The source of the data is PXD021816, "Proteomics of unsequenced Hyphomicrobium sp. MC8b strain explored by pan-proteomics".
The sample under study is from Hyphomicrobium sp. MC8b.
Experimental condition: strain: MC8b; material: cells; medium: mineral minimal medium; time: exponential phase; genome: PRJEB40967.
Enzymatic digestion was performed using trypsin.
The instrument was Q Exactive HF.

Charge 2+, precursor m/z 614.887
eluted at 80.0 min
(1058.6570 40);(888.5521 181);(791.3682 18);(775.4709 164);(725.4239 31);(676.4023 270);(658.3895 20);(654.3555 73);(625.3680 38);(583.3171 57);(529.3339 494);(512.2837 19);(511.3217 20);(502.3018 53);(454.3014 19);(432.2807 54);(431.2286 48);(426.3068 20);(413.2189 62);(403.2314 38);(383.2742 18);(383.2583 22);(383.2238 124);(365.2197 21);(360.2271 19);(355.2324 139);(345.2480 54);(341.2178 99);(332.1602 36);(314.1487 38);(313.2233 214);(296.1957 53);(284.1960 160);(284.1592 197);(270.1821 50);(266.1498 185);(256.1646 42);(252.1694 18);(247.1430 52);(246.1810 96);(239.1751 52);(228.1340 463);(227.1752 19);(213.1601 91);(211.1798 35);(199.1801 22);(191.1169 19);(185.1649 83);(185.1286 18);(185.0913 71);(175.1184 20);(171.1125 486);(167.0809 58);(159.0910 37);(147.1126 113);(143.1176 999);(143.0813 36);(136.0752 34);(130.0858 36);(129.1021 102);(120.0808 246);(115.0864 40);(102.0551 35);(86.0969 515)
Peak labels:
ion	m/z
a2	143.1176
immonium L/I	86.0969
y5	529.3339
b2	171.1125
b3	228.1340
y6	676.4023
immonium F	120.0808
a4	313.2233
int PSV	284.1592
int PSV-H2O	266.1498
y8	888.5521
y7	775.4709
int GIL	284.1960
y1	147.1126
y1-H2O	129.1021
b4	341.2178
y2	246.1810
int LV	213.1601
int LV-CO	185.1649
int PS	185.0913
int PS-H2O	167.0809
y3	345.2480
y4	432.2807
int VF	247.1430
int VGI	270.1821
int VFPS	431.2286
y10	1058.6570
int FPS-H2O	314.1487
int FPS	332.1602
y1-NH3	130.0858
int IL-CO	199.1801
a5	426.3068
y5-H2O	511.3217
y6-H2O	658.3895
b5	454.3014
int LVF	360.2271
int IL	227.1752
Possible identities: {"AVGILVFPSVVK": 0.99}
PTMs: none | Elemental formula: C60H101N13O14 | Share of listed intensity explained: 84% | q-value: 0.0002 | Neutral mass: 1227.759 Da | Residues whose order the peaks leave open: A1-V2